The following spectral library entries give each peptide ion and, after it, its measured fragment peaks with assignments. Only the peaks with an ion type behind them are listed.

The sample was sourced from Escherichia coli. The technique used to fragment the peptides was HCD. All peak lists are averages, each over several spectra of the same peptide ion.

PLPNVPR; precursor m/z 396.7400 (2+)
70.07/100 (immonium P)
72.08/33 (immonium V)
86.10/58 (immonium L/I)
87.06/3 (immonium N)
112.09/3 (immonium R-17)
158.09/3 (y1-17)
175.12/15 (y1)
183.15/53 (a2)
211.14/12 (b2)
212.10/7 (int(PN))
255.15/5 (y2-17)
272.17/6 (y2)
291.67/15 (y5^2+)
371.24/3 (y3)
485.28/6 (y4)
582.34/42 (y5)
Match confidence: 0.99